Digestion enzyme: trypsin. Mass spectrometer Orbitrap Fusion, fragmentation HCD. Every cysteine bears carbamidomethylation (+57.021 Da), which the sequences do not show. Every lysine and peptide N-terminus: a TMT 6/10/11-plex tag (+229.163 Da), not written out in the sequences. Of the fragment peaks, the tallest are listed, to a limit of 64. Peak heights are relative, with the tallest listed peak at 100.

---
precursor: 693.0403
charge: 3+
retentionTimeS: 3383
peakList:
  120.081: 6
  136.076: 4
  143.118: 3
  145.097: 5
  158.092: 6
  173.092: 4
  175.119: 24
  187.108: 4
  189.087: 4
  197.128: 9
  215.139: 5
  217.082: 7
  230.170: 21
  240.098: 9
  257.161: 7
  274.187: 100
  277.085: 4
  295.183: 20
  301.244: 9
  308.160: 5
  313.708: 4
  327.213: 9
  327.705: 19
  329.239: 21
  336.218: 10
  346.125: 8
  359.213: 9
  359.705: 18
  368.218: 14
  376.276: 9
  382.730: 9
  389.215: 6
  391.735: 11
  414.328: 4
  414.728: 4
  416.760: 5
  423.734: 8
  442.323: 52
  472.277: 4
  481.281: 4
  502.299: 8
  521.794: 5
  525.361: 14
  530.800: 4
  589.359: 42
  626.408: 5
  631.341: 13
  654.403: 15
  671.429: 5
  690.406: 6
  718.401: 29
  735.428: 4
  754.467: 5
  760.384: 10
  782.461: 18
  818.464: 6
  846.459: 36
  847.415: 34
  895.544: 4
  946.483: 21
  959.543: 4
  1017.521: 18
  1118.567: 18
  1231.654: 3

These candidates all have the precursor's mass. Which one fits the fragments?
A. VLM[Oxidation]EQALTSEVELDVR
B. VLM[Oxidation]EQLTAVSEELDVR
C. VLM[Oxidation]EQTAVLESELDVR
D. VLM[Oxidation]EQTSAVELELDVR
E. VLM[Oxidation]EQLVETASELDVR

B

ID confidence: confident, 99%
Fragment annotation:
mz,ion
274.187,y2
442.323,b2
589.359,b3
846.459,b5
847.415,y7
718.401,b4
175.119,y1
946.483,y8
230.170,cleaved tag
329.239,b1
782.461,b5-CH4SO
1118.567,y10
1017.521,y9
654.403,b4-CH4SO
525.361,b3-CH4SO
631.341,y5
760.384,y6
197.128,internal-LT-H2O
301.244,a1
502.299,y4
346.125,internal-SEE
217.082,internal-SE
257.161,y2-NH3
818.464,a5
690.406,a4
158.092,y1-NH3
389.215,y3
145.097,internal-TA-CO
215.139,internal-LT
187.108,internal-VS
895.544,b6-CH4SO
959.543,b6
173.092,internal-TA
414.328,a2
189.087,internal-SE-CO
277.085,internal-M[Oxidation]E
1231.654,y11